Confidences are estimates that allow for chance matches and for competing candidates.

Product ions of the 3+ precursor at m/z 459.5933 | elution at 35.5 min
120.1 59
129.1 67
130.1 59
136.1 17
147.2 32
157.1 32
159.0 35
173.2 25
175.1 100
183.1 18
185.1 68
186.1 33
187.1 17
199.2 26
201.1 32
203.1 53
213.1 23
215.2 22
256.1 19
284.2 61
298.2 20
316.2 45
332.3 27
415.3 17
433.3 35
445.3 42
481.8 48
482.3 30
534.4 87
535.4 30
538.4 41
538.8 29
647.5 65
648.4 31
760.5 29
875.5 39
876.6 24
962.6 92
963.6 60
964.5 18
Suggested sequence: DSVLSDLLTTGKK, 99%
Modified residues: none
Chemical formula: C59H105N15O22
Backbone bonds with an ion: 10 of 12
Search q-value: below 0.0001
Neutral mass: 1375.758 Da
Residues the ladder does not order: D1-S2, G11-K12
Fragment matches:
175.1	a_2
962.6	y_9
534.4	y_5
185.1	b_2-H2O
129.1	y_1-H2O
647.5	y_6
284.2	b_3-H2O
963.6	y_9 isotope
203.1	b_2
481.8	y_9²⁺
538.4	y_10²⁺
875.5	y_8
433.3	y_4
147.2	y_1
648.4	y_6 isotope
535.4	y_5 isotope
760.5	y_7
332.3	y_3
876.6	y_8 isotope
415.3	b_4

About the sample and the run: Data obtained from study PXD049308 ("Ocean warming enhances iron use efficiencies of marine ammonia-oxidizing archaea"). The biological material was derived from Nitrosopumilus maritimus SCM1. Sample details: strain: SCM1; material: whole cells; medium: trace metal clean medium with 1 mM ammonia. Peptides were generated by digestion with trypsin. Mass spectrometer used: Orbitrap Fusion. Fragment masses are of low resolution, good to about 0.5 m/z.